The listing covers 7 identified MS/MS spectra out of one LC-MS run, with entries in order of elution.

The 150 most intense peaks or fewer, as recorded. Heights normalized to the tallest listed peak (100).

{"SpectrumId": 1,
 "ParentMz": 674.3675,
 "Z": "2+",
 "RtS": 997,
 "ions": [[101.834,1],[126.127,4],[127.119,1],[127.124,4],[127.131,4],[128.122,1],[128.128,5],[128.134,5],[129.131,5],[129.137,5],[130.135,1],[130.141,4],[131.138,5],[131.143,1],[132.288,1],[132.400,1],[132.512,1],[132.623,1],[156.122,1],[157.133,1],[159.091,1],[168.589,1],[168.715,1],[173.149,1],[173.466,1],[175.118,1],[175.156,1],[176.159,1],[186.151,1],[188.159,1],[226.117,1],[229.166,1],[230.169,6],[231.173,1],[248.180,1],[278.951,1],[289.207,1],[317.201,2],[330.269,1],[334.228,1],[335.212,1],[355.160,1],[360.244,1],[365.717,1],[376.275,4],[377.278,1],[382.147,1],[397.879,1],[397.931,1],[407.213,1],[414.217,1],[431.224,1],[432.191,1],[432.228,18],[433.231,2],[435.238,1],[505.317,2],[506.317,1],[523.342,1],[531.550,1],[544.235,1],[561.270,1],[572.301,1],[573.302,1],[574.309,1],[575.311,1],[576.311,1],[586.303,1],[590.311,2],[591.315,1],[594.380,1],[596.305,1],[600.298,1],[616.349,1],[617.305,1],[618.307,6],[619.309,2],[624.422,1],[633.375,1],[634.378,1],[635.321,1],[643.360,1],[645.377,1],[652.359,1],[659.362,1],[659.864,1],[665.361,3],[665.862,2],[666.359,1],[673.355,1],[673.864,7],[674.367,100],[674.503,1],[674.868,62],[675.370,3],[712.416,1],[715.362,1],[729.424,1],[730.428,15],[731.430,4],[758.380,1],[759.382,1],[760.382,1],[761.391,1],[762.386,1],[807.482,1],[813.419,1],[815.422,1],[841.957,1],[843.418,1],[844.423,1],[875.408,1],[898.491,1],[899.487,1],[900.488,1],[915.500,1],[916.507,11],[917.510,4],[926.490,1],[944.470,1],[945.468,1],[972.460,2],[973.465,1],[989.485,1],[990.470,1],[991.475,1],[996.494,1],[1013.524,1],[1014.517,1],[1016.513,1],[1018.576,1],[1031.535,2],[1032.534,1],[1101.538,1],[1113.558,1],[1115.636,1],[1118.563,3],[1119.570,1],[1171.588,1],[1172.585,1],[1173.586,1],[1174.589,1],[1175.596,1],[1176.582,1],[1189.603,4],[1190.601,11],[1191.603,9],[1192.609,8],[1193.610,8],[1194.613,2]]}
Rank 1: [TMT6plex]-SDWPQEK[TMT6plex]
Certainty: very strong
Competing matches: -
Modified residues: a TMT 6/10/11-plex tag on the N-terminus and a TMT 6/10/11-plex tag on K7; Monoisotopic mass: 1346.7236 Da; Precursor error: -2.3 ppm; Taxon: Chaetomium thermophilum
Matched peaks: [(674.367, "precursor^2"), (674.868, "precursor^2+i"), (432.228, "b2"), (730.428, "y4"), (916.507, "y5"), (618.307, "b3"), (230.169, "tag ion"), (128.128, "tag reporter"), (129.131, "tag reporter"), (128.134, "tag reporter"), (131.138, "tag reporter"), (129.137, "tag reporter"), (917.510, "y5+i"), (126.127, "tag reporter"), (376.275, "y1"), (127.131, "tag reporter"), (130.141, "tag reporter"), (731.430, "y4+i"), (127.124, "tag reporter"), (665.361, "precursor-18^2"), (675.370, "precursor^2+2i"), (1031.535, "y6"), (665.862, "precursor-18^2+i"), (972.460, "b6"), (433.231, "b2+i"), (590.311, "a3"), (505.317, "y2"), (317.201, "b1"), (619.309, "b3+i"), (843.418, "b5"), (633.375, "y3"), (973.465, "b6+i"), (1032.534, "y6+i"), (944.470, "a6"), (289.207, "a1"), (666.359, "precursor-18^2+2i"), (715.362, "b4"), (899.487, "y5-17"), (130.135, "tag reporter"), (616.349, "y3-17"), (844.423, "b5+i"), (815.422, "a5"), (591.315, "a3+i"), (365.717, "y4^2"), (377.278, "y1+i"), (231.173, "tag ion+i"), (1013.524, "y6-18"), (600.298, "b3-18"), (634.378, "y3+i"), (898.491, "y5-18"), (945.468, "a6+i"), (900.488, "y5-17+i"), (355.160, "PQE internal"), (712.416, "y4-18"), (506.317, "y2+i"), (127.119, "tag reporter"), (128.122, "tag reporter"), (131.143, "tag reporter"), (159.091, "immonium W"), (226.117, "PQ internal"), (414.217, "b2-18")]

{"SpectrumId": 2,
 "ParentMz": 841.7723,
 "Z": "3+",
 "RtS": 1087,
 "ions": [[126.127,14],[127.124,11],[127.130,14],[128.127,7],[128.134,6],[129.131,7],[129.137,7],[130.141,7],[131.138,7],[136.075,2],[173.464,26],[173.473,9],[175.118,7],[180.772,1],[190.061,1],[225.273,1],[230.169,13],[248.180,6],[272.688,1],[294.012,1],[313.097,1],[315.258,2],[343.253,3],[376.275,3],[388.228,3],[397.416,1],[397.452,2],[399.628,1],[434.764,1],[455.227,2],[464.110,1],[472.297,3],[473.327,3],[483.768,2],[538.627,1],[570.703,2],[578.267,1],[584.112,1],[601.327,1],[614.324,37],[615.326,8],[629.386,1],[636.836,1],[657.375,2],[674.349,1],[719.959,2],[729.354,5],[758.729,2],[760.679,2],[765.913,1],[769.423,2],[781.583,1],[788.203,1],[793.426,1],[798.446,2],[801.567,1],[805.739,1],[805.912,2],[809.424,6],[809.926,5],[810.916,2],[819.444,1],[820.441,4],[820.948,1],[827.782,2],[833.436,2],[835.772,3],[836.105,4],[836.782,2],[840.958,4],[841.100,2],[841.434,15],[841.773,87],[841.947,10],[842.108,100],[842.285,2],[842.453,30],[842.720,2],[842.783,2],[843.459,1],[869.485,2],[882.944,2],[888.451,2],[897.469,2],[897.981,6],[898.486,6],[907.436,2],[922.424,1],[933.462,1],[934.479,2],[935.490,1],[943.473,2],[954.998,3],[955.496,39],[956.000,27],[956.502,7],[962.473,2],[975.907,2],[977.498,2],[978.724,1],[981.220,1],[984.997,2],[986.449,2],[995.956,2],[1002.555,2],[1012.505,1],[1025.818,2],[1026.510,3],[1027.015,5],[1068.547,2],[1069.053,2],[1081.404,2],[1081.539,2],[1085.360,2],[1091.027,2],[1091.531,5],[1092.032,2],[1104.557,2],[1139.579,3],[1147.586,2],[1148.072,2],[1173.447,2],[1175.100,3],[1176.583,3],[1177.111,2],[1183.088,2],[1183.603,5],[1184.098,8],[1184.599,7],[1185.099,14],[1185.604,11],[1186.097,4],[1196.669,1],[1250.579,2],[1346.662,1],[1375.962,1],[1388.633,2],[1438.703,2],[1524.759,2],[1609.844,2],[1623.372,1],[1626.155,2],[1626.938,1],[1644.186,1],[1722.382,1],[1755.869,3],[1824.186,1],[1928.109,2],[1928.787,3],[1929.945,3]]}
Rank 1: [TMT6plex]-IEGQSSGLSAYK[TMT6plex]DDPEAAAR
Certainty: strong
Competing matches: -
Modified residues: a TMT 6/10/11-plex tag on the N-terminus and a TMT 6/10/11-plex tag on K12; Monoisotopic mass: 2522.3018 Da; Precursor error: -2.7 ppm; Taxon: Chaetomium thermophilum
Matched peaks: [(842.108, "precursor^3+i"), (841.773, "precursor^3"), (955.496, "b14^2"), (614.324, "y6"), (956.000, "b14^2+i"), (126.127, "tag reporter"), (127.130, "tag reporter"), (230.169, "tag ion"), (127.124, "tag reporter"), (615.326, "y6+i"), (956.502, "b14^2+2i"), (131.138, "tag reporter"), (128.127, "tag reporter"), (129.131, "tag reporter"), (129.137, "tag reporter"), (175.118, "y1"), (130.141, "tag reporter"), (897.981, "b13^2"), (809.424, "y13-18^2"), (898.486, "b13^2+i"), (128.134, "tag reporter"), (809.926, "y13-18^2+i"), (1091.531, "y19^2+i"), (1027.015, "y18^2+i"), (729.354, "y7"), (836.105, "precursor-18^3+i"), (343.253, "b1"), (388.228, "y4"), (1026.510, "y18^2"), (472.297, "b2"), (1139.579, "b18^2"), (835.772, "precursor-18^3"), (1175.100, "b19^2"), (136.075, "immonium Y"), (1069.053, "b16^2+i"), (1091.027, "y19^2"), (657.375, "b4"), (315.258, "a1"), (1092.032, "y19^2+2i"), (1068.547, "b16^2")]

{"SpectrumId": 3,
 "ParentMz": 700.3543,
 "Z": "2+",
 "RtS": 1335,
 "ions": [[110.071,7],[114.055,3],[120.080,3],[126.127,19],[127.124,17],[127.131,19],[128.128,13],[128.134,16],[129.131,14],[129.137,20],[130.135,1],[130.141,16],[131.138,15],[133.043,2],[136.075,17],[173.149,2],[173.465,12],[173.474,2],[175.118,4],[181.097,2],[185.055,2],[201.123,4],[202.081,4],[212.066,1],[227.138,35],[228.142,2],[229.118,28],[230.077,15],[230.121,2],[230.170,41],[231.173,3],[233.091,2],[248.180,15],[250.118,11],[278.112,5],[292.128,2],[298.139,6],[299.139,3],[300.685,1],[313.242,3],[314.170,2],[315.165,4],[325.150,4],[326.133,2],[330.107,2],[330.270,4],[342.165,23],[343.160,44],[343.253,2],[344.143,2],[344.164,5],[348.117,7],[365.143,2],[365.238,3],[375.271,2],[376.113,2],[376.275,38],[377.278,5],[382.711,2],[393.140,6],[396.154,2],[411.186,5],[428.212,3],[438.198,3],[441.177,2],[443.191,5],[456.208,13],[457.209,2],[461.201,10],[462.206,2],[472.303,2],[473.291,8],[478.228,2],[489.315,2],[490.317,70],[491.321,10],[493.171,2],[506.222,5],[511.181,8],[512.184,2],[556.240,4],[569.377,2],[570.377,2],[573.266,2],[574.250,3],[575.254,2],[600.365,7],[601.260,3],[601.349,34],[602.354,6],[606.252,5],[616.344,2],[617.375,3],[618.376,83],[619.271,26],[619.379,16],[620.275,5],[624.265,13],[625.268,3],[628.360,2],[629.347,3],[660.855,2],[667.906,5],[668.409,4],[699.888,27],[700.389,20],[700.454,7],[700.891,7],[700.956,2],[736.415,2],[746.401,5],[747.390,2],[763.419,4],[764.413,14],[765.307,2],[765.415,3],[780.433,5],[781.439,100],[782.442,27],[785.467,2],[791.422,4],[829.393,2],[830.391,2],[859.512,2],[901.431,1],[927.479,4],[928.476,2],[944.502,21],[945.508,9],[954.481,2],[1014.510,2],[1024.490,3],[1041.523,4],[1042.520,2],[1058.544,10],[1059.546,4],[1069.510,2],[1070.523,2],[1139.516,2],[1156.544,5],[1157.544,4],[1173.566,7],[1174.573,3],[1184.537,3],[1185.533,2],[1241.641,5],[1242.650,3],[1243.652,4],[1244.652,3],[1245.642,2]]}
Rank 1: [Acetyl]-ALDNYYQNK[TMT6plex]
Certainty: very strong
Competing matches: -
Modified residues: acetylation on the N-terminus and a TMT 6/10/11-plex tag on K9; Monoisotopic mass: 1398.6982 Da; Precursor error: -3.0 ppm; Taxon: Chaetomium thermophilum
Matched peaks: [(781.439, "y4"), (618.376, "y3"), (490.317, "y2"), (343.160, "LDN internal"), (230.170, "tag ion"), (376.275, "y1"), (227.138, "b2"), (601.349, "y3-17"), (229.118, "LD internal"), (782.442, "y4+i"), (619.271, "b5"), (342.165, "b3"), (944.502, "y5"), (129.137, "tag reporter"), (127.131, "tag reporter"), (126.127, "tag reporter"), (136.075, "immonium Y"), (127.124, "tag reporter"), (130.141, "tag reporter"), (128.134, "tag reporter"), (619.379, "y3+i"), (131.138, "tag reporter"), (230.077, "DN internal"), (129.131, "tag reporter"), (764.413, "y4-17"), (456.208, "b4"), (128.128, "tag reporter"), (250.118, "NY-28 internal"), (1058.544, "y6"), (491.321, "y2+i"), (945.508, "y5+i"), (473.291, "y2-17"), (600.365, "y3-18"), (1173.566, "y7"), (602.354, "y3-17+i"), (393.140, "DNY internal"), (620.275, "b5+i"), (1156.544, "y7-17"), (377.278, "y1+i"), (278.112, "NY internal"), (506.222, "LDNY internal"), (344.164, "LDN internal+i"), (927.479, "y5-17"), (202.081, "DN-28 internal"), (1059.546, "y6+i"), (1041.523, "y6-17"), (201.123, "LD-28 internal"), (1157.544, "y7-17+i"), (1174.573, "y7+i"), (114.055, "b1"), (428.212, "a4"), (231.173, "tag ion+i"), (438.198, "b4-18"), (765.415, "y4-17+i"), (601.260, "b5-18"), (765.307, "b6-17"), (1042.520, "y6-17+i"), (228.142, "b2+i"), (314.170, "a3"), (230.121, "LD internal+i"), (457.209, "b4+i"), (472.303, "y2-18"), (441.177, "NYY internal"), (292.128, "YQ internal"), (928.476, "y5-17+i"), (382.711, "y4-17^2"), (130.135, "tag reporter")]

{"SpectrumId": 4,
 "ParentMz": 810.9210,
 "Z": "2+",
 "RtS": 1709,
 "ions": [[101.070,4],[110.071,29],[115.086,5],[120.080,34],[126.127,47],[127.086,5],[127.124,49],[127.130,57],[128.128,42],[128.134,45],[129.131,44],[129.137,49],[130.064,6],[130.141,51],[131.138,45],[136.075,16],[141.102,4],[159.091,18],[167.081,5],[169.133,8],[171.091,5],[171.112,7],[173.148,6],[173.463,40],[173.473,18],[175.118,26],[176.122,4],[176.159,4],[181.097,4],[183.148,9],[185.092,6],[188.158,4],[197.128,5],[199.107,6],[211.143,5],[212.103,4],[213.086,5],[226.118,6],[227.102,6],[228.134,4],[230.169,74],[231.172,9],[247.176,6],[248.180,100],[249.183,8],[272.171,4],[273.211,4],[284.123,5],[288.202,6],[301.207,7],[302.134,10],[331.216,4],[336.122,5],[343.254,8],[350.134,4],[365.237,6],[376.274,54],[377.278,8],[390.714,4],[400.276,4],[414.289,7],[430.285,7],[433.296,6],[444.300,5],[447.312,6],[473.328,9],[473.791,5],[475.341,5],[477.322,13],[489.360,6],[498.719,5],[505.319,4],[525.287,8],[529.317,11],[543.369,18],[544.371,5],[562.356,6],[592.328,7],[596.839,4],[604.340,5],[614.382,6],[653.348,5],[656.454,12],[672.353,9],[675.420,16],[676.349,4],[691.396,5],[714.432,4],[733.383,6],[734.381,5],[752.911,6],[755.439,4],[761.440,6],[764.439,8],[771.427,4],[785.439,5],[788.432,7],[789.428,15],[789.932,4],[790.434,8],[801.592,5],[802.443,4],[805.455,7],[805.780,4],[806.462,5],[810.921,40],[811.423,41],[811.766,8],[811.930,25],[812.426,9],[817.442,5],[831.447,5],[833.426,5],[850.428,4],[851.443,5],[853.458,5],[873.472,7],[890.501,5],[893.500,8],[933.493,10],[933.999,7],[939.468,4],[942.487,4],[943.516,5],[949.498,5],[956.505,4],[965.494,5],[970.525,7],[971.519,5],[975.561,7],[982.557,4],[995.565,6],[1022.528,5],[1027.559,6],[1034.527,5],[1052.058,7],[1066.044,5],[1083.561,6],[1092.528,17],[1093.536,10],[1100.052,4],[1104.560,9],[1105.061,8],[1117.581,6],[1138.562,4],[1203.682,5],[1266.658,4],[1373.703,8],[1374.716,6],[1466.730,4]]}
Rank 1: [TMT6plex]-AIDLMDEAASSLR
Certainty: strong
Competing matches: -
Modified residues: a TMT 6/10/11-plex tag on the N-terminus; Monoisotopic mass: 1619.8392 Da; Precursor error: -7.2 ppm; Taxon: Chaetomium thermophilum
Matched peaks: [(230.169, "tag ion"), (127.130, "tag reporter"), (130.141, "tag reporter"), (129.137, "tag reporter"), (127.124, "tag reporter"), (126.127, "tag reporter"), (128.134, "tag reporter"), (131.138, "tag reporter"), (129.131, "tag reporter"), (128.128, "tag reporter"), (811.423, "precursor^2+i"), (810.921, "precursor^2"), (175.118, "y1"), (811.930, "precursor^2+2i"), (1092.528, "y10"), (529.317, "b3"), (1093.536, "y10+i"), (231.172, "tag ion+i"), (812.426, "precursor^2+3i"), (301.207, "b1"), (414.289, "b2"), (733.383, "y7"), (288.202, "y2"), (734.381, "y7+i"), (604.340, "y6"), (273.211, "a1"), (176.122, "y1+i")]

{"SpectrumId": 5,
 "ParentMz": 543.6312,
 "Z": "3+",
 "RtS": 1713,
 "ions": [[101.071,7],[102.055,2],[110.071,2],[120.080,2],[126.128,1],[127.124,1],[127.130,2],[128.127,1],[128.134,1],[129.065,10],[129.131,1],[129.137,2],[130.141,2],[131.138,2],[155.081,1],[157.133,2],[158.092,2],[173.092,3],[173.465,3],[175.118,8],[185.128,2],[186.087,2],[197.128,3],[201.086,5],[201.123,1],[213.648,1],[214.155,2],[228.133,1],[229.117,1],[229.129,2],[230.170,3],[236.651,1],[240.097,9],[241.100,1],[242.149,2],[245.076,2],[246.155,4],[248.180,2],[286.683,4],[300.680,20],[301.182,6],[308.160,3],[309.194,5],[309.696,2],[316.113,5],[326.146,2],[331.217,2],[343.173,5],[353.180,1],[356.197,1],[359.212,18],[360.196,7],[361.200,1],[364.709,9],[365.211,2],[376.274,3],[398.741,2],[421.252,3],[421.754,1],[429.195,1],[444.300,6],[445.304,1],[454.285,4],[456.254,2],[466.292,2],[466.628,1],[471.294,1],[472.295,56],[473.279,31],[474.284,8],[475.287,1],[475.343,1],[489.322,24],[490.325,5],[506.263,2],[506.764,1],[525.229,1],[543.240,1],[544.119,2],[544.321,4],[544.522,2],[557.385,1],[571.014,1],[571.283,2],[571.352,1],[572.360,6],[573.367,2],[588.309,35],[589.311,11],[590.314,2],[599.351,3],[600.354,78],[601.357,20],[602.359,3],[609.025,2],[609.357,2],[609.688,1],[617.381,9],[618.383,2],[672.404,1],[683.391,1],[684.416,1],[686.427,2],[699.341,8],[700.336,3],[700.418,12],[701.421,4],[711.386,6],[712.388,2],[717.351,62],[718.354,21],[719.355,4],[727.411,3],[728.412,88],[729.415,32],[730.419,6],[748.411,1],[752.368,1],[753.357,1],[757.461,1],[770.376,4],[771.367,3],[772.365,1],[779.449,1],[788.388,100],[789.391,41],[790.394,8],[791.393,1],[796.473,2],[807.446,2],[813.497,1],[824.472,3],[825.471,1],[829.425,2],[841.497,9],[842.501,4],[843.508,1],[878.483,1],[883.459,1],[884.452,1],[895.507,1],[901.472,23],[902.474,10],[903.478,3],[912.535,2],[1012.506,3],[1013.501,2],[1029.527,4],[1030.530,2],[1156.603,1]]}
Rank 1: [TMT6plex]-ELQQLAEDLNAR
Certainty: very strong
Competing matches: -
Modified residues: a TMT 6/10/11-plex tag on the N-terminus; Monoisotopic mass: 1627.8732 Da; Precursor error: -0.9 ppm; Taxon: Chaetomium thermophilum
Matched peaks: [(788.388, "y7"), (728.412, "b4"), (600.354, "b3"), (717.351, "y6"), (472.295, "b2"), (789.391, "y7+i"), (588.309, "y5"), (729.415, "b4+i"), (473.279, "y4"), (901.472, "y8"), (718.354, "y6+i"), (601.357, "b3+i"), (359.212, "b1"), (700.418, "a4"), (589.311, "y5+i"), (902.474, "y8+i"), (841.497, "b5"), (790.394, "y7+2i"), (474.284, "y4+i"), (699.341, "y6-18"), (175.118, "y1"), (360.196, "y3"), (101.071, "immonium Q"), (572.360, "a3"), (711.386, "b4-17"), (444.300, "a2"), (730.419, "b4+2i"), (343.173, "y3-17"), (316.113, "AED internal"), (201.086, "AE internal"), (719.355, "y6+2i"), (246.155, "y2"), (701.421, "a4+i"), (842.501, "b5+i"), (770.376, "y7-18"), (454.285, "b2-18"), (1029.527, "y9"), (903.478, "y8+2i"), (173.092, "AE-28 internal"), (1012.506, "y9-17"), (771.367, "y7-17"), (230.170, "tag ion"), (602.359, "b3+2i"), (824.472, "b5-17"), (331.217, "a1"), (571.283, "y5-17"), (185.128, "LA internal"), (912.535, "b6"), (129.137, "tag reporter"), (214.155, "LQ-28 internal"), (712.388, "b4-17+i"), (242.149, "LQ internal"), (1030.530, "y9+i"), (229.129, "y2-17"), (157.133, "LA-28 internal"), (590.314, "y5+2i"), (573.367, "a3+i"), (245.076, "ED internal"), (506.263, "y9-18^2"), (158.092, "y1-17"), (131.138, "tag reporter"), (130.141, "tag reporter"), (456.254, "y4-17"), (1013.501, "y9-17+i"), (102.055, "immonium E"), (127.130, "tag reporter"), (186.087, "NA internal"), (129.131, "tag reporter"), (128.134, "tag reporter"), (813.497, "a5"), (201.123, "DL-28 internal"), (429.195, "LAED internal"), (126.128, "tag reporter"), (128.127, "tag reporter"), (843.508, "b5+2i"), (361.200, "y3+i"), (228.133, "LN internal"), (791.393, "y7+3i"), (1156.603, "b8"), (475.287, "y4+2i"), (229.117, "DL internal"), (884.452, "y8-17"), (772.365, "y7-17+i"), (127.124, "tag reporter"), (883.459, "y8-18"), (445.304, "a2+i"), (506.764, "y9-18^2+i"), (825.471, "b5-17+i"), (895.507, "b6-17")]

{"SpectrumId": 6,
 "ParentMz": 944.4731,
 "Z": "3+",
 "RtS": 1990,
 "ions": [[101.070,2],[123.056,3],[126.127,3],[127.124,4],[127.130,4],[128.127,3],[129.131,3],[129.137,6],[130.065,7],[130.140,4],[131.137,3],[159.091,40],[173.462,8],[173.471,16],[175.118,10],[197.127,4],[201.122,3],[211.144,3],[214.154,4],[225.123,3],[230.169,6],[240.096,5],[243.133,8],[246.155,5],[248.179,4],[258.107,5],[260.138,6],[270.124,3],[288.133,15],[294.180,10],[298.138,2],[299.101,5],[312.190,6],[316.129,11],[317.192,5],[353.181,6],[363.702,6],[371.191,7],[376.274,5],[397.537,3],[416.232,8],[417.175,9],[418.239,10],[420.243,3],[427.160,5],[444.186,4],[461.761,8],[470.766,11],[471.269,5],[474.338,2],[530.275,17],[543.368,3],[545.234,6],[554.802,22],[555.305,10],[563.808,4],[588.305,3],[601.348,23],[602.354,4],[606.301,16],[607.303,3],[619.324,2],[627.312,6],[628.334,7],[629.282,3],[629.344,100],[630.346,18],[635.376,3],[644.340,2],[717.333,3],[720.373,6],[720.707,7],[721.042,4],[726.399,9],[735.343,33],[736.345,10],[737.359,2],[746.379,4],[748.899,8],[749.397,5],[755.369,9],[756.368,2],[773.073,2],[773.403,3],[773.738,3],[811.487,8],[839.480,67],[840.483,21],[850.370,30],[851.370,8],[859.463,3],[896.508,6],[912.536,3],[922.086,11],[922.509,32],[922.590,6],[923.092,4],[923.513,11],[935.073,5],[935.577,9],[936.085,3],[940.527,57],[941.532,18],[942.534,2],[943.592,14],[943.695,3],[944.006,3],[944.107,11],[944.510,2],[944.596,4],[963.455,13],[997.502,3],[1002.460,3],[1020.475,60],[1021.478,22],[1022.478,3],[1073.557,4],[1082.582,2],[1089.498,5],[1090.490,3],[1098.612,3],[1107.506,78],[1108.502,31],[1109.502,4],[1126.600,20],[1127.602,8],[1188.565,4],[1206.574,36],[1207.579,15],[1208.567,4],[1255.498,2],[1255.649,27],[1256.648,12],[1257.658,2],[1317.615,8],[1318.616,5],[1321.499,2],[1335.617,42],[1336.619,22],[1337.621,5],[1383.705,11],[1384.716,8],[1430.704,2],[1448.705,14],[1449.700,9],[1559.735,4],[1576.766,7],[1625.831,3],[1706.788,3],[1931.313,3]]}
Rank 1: [TMT6plex]-ADNVPITWEQIEVSGLDEGMTAAR
Certainty: very strong
Competing matches: -
Modified residues: a TMT 6/10/11-plex tag on the N-terminus; Monoisotopic mass: 2830.4010 Da; Precursor error: -1.3 ppm; Taxon: Chaetomium thermophilum
Matched peaks: [(629.344, "b4"), (1107.506, "y11"), (839.480, "b6"), (1020.475, "y10"), (940.527, "b7"), (1335.617, "y13"), (159.091, "immonium W"), (1206.574, "y12"), (735.343, "y7"), (922.509, "b7-18"), (1108.502, "y11+i"), (850.370, "y8"), (1255.649, "b9"), (601.348, "a4"), (1021.478, "y10+i"), (1336.619, "y13+i"), (840.483, "b6+i"), (1126.600, "b8"), (941.532, "b7+i"), (630.346, "b4+i"), (530.275, "b3"), (606.301, "y6"), (1207.579, "y12+i"), (288.133, "TW internal"), (1448.705, "y14"), (963.455, "y9"), (1256.648, "b9+i"), (316.129, "WE internal"), (923.513, "b7-18+i"), (1383.705, "b10"), (294.180, "PIT-18 internal"), (736.345, "y7+i"), (175.118, "y1"), (418.239, "y4"), (417.175, "y8-17^2"), (1449.700, "y14+i"), (726.399, "b5"), (755.369, "PITWEQ internal"), (243.133, "IE internal"), (851.370, "y8+i"), (416.232, "b2"), (1384.716, "b10+i"), (1127.602, "b8+i"), (811.487, "a6"), (1317.615, "y13-18"), (371.191, "EQI internal"), (1576.766, "y15"), (353.181, "EQI-18 internal"), (260.138, "TW-28 internal"), (545.234, "TWEQ internal"), (312.190, "PIT internal"), (627.312, "PITWE internal"), (230.169, "tag ion"), (129.137, "tag reporter"), (240.096, "EQ-18 internal"), (1337.621, "y13+2i"), (1318.616, "y13-18+i"), (317.192, "y3"), (1089.498, "y11-18"), (258.107, "EQ internal"), (246.155, "y2"), (444.186, "WEQ internal"), (127.124, "tag reporter"), (197.127, "VP internal"), (602.354, "a4+i"), (130.140, "tag reporter"), (1188.565, "y12-18"), (1559.735, "y15-17"), (127.130, "tag reporter"), (1109.502, "y11+2i"), (129.131, "tag reporter"), (128.127, "tag reporter"), (1022.478, "y10+2i"), (1098.612, "a8"), (225.123, "IE-18 internal"), (717.333, "y7-18"), (126.127, "tag reporter"), (607.303, "y6+i"), (912.536, "a7"), (131.137, "tag reporter"), (1002.460, "y10-18"), (1625.831, "b12"), (211.144, "PI internal"), (270.124, "TW-18 internal"), (756.368, "PITWEQ internal+i"), (1257.658, "b9+2i"), (101.070, "immonium Q"), (942.534, "b7+2i")]

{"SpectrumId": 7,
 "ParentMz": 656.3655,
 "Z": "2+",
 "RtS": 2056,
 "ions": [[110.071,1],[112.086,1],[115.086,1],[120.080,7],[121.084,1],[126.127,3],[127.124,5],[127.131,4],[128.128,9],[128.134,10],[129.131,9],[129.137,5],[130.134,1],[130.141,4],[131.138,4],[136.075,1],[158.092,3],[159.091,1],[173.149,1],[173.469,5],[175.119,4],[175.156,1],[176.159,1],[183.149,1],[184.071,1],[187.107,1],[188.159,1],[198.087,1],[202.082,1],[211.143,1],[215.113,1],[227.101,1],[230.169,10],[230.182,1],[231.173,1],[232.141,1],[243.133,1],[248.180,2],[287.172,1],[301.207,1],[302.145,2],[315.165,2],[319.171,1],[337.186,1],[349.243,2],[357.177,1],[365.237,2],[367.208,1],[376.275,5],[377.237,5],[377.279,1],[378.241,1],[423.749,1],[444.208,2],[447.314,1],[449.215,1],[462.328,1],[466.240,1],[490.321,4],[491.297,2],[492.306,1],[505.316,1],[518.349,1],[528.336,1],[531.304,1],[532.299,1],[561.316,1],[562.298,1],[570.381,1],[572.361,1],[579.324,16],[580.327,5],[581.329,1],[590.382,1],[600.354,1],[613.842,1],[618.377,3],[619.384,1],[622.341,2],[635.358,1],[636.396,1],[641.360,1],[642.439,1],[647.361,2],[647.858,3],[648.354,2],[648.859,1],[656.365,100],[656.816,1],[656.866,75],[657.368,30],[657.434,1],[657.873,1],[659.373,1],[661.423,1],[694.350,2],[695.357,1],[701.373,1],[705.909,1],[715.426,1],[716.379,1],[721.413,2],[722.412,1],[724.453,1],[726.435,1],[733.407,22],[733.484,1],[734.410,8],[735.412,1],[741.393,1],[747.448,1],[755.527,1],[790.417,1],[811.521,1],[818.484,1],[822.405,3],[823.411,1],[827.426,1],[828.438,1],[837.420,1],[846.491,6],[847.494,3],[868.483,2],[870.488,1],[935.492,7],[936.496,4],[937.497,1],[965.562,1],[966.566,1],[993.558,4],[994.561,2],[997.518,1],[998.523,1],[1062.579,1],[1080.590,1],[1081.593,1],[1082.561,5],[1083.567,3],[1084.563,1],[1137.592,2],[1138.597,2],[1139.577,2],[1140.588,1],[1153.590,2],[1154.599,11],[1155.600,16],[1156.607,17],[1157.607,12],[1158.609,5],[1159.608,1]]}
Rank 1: [TMT6plex]-FLQDLFSGR
Certainty: very strong
Competing matches: -
Modified residues: a TMT 6/10/11-plex tag on the N-terminus; Monoisotopic mass: 1310.7186 Da; Precursor error: -1.6 ppm; Taxon: Chaetomium thermophilum
Matched peaks: [(656.365, "precursor^2"), (656.866, "precursor^2+i"), (657.368, "precursor^2+2i"), (733.407, "b4"), (579.324, "y5"), (128.134, "tag reporter"), (230.169, "tag ion"), (129.131, "tag reporter"), (128.128, "tag reporter"), (734.410, "b4+i"), (935.492, "y8"), (120.080, "immonium F"), (846.491, "b5"), (377.237, "b1"), (129.137, "tag reporter"), (580.327, "y5+i"), (127.124, "tag reporter"), (130.141, "tag reporter"), (175.119, "y1"), (490.321, "b2"), (127.131, "tag reporter"), (131.138, "tag reporter"), (936.496, "y8+i"), (993.558, "b6"), (822.405, "y7"), (126.127, "tag reporter"), (847.494, "b5+i"), (158.092, "y1-17"), (618.377, "b3"), (647.858, "precursor-18^2+i"), (349.243, "a1"), (302.145, "y3-17"), (994.561, "b6+i"), (647.361, "precursor-18^2"), (694.350, "y6"), (648.354, "precursor-18^2+2i"), (215.113, "y2-17"), (735.412, "b4+2i"), (1080.590, "b7"), (823.411, "y7+i"), (378.241, "b1+i"), (466.240, "y4"), (319.171, "y3"), (965.562, "a6"), (657.873, "precursor^2+3i"), (231.173, "tag ion+i"), (966.566, "a6+i"), (937.497, "y8+2i"), (112.086, "immonium R-17"), (1081.593, "b7+i"), (449.215, "y4-17"), (1062.579, "b7-18"), (462.328, "a2"), (648.859, "precursor-18^2+3i"), (619.384, "b3+i"), (232.141, "y2"), (130.134, "tag reporter"), (716.379, "b4-17"), (695.357, "y6+i"), (581.329, "y5+2i"), (357.177, "LQD internal"), (561.316, "y5-18"), (562.298, "y5-17"), (121.084, "immonium F+i"), (590.382, "a3")]

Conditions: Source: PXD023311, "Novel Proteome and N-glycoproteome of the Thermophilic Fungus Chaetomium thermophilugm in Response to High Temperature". Sample source (organism): Thermochaetoides thermophila. Sample details: strain: CGMCC 3.17990; material: mycelium; medium: CCM medium; time: 3 days growth; temperature: 30, 50 and 55 °C mixed in one TMT set; fraction: 10. Proteolysis: trypsin. Mass spectrometer: Q Exactive Plus. Fragmentation method: HCD.